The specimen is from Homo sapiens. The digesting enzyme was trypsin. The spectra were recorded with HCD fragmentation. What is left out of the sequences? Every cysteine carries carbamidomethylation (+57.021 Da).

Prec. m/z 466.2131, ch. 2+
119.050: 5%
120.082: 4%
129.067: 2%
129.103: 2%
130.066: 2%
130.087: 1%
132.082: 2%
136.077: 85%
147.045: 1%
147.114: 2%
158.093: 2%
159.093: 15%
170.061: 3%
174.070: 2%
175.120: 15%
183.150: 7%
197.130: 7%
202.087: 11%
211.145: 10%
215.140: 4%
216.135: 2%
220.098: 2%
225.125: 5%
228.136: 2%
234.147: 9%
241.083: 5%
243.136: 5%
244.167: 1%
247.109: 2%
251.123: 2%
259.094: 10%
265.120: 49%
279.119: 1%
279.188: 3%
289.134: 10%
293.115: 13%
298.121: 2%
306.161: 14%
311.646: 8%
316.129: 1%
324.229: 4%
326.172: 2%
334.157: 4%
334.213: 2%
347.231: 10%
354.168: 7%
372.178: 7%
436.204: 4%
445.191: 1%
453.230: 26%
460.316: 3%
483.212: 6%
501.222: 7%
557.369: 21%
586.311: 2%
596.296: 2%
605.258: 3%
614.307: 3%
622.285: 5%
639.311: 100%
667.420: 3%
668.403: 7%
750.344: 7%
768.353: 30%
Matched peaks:
175.120,y1
306.161,y2
453.230,y3
639.311,y4
768.353,y5
293.115,b2
158.093,y1-NH3
289.134,y2-NH3
436.204,y3-NH3
622.285,y4-NH3
311.646,y4-NH3^2+
750.344,y5-H2O
265.120,a2
251.123,internal FM-CO
279.119,internal FM
298.121,internal EW-H2O
316.129,internal EW
334.157,internal WF
120.082,immonium F
136.077,immonium Y
159.093,immonium W
Proposed peptide: YEWFMR
Estimated confidence: 99%
PTMs: none
Formula: C45H58N10O10S
Theoretical neutral mass: 930.4058 Da
Precursor error: +6.3 ppm
Intensity explained: 67%
Bond coverage: 5 of 5